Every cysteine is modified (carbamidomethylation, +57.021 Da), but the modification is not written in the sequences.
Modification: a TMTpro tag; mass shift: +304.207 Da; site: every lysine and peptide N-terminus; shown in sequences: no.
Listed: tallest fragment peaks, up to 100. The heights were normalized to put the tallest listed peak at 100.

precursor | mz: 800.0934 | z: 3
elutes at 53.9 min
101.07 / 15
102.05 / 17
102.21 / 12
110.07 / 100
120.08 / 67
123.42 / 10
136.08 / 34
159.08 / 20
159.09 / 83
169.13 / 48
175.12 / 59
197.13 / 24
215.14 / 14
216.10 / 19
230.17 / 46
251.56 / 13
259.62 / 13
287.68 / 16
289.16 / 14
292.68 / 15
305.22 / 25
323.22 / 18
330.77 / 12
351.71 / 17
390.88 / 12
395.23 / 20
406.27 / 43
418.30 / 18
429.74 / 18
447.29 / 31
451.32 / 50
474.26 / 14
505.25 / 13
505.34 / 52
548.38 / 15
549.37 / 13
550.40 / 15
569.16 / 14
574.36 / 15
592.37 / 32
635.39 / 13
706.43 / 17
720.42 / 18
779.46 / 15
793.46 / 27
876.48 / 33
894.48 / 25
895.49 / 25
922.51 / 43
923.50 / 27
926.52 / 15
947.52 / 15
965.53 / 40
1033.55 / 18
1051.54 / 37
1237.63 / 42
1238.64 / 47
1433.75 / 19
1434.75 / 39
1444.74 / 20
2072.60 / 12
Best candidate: TVSQSSAPVWEESASFLIR
Reliability: high
Chemical formula: C101[13C]7H169N25[15N]2O34
Theoretical neutral mass: 2397.2501 Da
Precursor mass error: +3.5 ppm
Explained intensity: 57%
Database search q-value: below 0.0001
From protein: Extended synaptotagmin-1 (Esyt1, Q3U7R1)
Location: 823-841
Species: Mus musculus
Order not shown by the fragments: P8-V9, S15-I18
Interpreted peaks: Imm-W = 159.09, Imm-F = 120.08, y1 = 175.12, b2 = 505.34, int PV-CO = 169.13, y10 isotope = 1238.64, b1 = 406.27, y8 = 922.51, y10 = 1237.63, b7 = 965.53, y9 = 1051.54, b6-H2O = 876.48, b3 = 592.37, y7 = 793.46, tag ion = 305.22, b6 isotope = 895.49, b6 = 894.48, int PV = 197.13, int SA = 159.08, int SQ = 216.10, y12 = 1433.75, y9-H2O = 1033.55, b4 = 720.42, y6 = 706.43, Imm-E = 102.05, Imm-Q = 101.07, b7-H2O = 947.52, b3-H2O = 574.36, y5 = 635.39

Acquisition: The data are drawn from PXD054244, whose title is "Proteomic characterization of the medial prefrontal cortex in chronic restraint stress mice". Biological source: Mus musculus. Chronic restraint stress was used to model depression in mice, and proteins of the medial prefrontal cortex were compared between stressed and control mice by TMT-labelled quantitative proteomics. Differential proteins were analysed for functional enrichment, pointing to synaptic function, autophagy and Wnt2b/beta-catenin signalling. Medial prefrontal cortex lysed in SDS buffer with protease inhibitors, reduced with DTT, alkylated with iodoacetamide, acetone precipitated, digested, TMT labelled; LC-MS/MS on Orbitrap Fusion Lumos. Sample conditions: material: medial prefrontal cortex. Digested with trypsin. Mass spectrometer: Orbitrap Fusion Lumos.